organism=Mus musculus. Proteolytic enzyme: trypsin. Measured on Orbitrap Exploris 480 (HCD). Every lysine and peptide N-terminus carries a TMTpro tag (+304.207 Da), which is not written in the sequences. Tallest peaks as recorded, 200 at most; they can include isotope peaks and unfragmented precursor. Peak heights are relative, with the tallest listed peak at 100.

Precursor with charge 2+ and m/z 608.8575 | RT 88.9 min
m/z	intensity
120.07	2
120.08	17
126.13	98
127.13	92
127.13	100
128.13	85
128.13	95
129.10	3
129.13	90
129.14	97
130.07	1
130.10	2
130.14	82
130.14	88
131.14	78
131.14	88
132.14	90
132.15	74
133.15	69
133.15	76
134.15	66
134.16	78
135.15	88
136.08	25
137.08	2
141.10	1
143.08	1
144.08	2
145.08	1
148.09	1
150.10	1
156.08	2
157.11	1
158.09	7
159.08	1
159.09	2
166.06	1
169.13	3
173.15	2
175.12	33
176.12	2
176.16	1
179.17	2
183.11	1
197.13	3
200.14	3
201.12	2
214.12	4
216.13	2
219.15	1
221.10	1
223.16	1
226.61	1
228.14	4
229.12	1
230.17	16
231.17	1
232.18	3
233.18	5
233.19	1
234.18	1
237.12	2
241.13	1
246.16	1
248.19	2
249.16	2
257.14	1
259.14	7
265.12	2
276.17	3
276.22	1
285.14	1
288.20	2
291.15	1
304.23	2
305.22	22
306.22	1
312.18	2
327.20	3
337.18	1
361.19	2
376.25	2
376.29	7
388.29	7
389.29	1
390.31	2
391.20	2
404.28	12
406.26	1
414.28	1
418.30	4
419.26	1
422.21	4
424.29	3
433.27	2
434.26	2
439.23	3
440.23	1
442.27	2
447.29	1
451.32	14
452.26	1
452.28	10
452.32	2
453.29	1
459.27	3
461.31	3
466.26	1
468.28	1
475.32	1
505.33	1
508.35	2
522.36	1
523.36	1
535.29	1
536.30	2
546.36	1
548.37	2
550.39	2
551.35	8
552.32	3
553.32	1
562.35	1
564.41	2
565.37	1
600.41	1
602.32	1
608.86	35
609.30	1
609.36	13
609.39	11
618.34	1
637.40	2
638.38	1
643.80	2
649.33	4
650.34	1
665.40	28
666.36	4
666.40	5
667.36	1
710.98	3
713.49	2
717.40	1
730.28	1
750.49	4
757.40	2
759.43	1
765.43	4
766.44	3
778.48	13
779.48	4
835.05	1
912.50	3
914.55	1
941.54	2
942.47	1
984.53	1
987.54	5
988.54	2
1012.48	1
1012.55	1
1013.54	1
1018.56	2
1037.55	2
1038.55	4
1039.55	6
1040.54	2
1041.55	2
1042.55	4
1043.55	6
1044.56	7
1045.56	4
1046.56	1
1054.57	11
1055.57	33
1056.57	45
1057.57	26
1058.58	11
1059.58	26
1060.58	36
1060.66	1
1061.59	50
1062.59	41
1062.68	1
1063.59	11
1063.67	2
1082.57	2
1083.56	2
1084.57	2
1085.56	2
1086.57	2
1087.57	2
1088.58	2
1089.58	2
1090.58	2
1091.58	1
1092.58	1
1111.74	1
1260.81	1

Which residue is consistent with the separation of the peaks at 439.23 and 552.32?
gap=113.09; residue=leucine or isoleucine (L/I); residue mass=113.08

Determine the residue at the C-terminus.
Arginine [R].

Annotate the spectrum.
120.08,immonium F
126.13,reporter
127.13,reporter
127.13,reporter
128.13,reporter
128.13,reporter
129.13,reporter
129.14,reporter
130.14,reporter
130.14,reporter
131.14,reporter
131.14,reporter
132.14,reporter
132.15,reporter
133.15,reporter
133.15,reporter
134.15,reporter
134.16,reporter
135.15,reporter
136.08,immonium Y
137.08,immonium Y iso1
157.11,y1-H2O+
158.09,y1-NH3+
175.12,y1+
176.12,y1+ iso1
259.14,y2-NH3+
276.17,y2+
305.22,cleaved tag
306.22,cleaved tag iso1
327.20,internal VNL
391.20,internal NLY
422.21,y3-NH3+
424.29,a1+
439.23,y3+
440.23,y3+ iso1
452.28,b1+
453.29,b1+ iso1
523.36,a2+
535.29,y4-NH3+
551.35,b2+
552.32,y4+
553.32,y4+ iso1
608.86,precursor++
609.36,precursor++ iso1
637.40,a3+
649.33,y5-NH3+
650.34,y5-NH3+ iso1
665.40,b3+
666.36,y5+
666.40,b3+ iso1
667.36,y5+ iso1
750.49,a4+
765.43,y6+
778.48,b4+
779.48,b4+ iso1
941.54,b5+

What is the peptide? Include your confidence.
#1 FVNLYTR - 99%

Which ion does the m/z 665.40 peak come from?
The ion b3+ gives the peak at m/z 665.40; it corresponds to the first 3 residues (FVN), charge 1+.

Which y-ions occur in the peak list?
y1, y2, y3, y4, y5 and y6.